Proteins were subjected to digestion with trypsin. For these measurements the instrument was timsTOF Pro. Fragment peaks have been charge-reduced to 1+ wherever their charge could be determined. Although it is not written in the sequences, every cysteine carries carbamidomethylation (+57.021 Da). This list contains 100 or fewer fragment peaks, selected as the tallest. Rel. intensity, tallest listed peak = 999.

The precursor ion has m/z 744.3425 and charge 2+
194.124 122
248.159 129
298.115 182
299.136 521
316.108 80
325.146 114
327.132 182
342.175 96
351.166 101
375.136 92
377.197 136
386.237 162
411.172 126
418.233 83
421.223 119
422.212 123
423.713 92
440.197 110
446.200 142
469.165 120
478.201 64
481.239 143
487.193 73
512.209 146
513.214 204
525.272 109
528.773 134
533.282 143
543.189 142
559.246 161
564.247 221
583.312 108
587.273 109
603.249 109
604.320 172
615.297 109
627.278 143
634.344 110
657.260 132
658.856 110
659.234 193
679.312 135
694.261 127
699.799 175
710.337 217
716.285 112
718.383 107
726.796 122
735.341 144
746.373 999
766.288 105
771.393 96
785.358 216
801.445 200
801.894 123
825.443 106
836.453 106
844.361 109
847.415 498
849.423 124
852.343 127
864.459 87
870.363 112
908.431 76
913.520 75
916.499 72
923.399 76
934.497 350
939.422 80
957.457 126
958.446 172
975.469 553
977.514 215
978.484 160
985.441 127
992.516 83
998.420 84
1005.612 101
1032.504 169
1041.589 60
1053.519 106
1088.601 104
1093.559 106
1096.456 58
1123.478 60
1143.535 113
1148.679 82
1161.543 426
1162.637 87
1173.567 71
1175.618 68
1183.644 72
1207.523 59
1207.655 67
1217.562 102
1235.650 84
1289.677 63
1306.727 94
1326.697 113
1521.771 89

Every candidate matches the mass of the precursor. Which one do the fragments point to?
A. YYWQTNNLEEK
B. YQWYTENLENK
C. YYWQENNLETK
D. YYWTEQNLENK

It's C: YYWQENNLETK.

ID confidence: 99%
Marked peaks: 248.16 (y2), 377.20 (y3), 604.32 (y5), 718.38 (y6), 847.42 (y7), 975.47 (y8), 1161.54 (y9), 327.13 (b2), 513.21 (b3), 998.42 (b7), 957.46 (y8-H2O), 958.45 (y8-NH3), 1143.54 (y9-H2O), 299.14 (a2), 735.34 (precursor-H2O++), 342.18 (internal NNL)